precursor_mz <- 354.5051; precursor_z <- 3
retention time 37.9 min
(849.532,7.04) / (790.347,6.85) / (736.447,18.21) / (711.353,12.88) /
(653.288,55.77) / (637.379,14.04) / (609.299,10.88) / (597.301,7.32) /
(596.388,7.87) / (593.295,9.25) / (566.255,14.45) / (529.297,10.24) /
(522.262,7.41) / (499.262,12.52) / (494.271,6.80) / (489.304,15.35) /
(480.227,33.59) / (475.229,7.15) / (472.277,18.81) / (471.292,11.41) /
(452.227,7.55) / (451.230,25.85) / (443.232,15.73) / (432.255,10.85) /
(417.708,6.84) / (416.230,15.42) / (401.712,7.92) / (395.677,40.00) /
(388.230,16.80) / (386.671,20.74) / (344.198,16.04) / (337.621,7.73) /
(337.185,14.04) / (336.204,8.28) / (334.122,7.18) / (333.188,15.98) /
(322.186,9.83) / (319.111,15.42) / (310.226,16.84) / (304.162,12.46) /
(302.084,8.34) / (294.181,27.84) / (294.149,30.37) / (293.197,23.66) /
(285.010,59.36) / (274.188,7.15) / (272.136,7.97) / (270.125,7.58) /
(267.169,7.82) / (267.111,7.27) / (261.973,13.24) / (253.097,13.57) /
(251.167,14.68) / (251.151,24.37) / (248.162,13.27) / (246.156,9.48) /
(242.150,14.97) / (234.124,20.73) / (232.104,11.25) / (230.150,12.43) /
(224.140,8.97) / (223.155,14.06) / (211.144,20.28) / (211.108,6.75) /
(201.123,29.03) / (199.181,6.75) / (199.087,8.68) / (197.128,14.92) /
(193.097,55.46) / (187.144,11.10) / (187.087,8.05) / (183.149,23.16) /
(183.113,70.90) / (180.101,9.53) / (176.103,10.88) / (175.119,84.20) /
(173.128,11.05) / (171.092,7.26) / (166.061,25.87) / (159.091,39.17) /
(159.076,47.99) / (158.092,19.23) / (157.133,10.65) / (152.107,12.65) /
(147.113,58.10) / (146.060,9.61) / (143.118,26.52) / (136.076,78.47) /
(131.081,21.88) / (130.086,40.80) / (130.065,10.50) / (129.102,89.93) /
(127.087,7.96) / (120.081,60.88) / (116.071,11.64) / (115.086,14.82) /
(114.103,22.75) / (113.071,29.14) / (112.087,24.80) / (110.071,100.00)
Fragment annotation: imm. H at 110.071; imm. R-NH3 at 112.087; imm. F at 120.081; a2 at 131.081; y1-NH3 at 158.092; b2 at 159.076; y1 at 175.119; y2 at 304.162; y6-H2O^2 at 386.671; y6^2 at 395.677; y3 at 451.230; y4 at 566.255; y5 at 653.288; y6 at 790.347
Suggested sequence: GTIHSDFER
Estimated probability: 0.99
Competing matches: none in contention
PTMs: none | Formula: C45H68N14O16 | Monoisotopic mass: 1060.4938 Da | Protein: Ribosome-binding ATPase YchF (ychF, A0A857DLG0) | Position in protein: 309-317 | Protein's organism: Dehalobacter restrictus | Precursor neutral mass: 1060.493 Da | Termini: one end was not made by the enzyme | Stretches of unproven order: G1-T2

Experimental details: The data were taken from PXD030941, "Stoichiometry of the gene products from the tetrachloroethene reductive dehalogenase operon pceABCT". The sample material stems from Dehalobacter restrictus. The digesting enzyme was trypsin. Which instrument and fragmentation? Orbitrap Exploris 480 and HCD.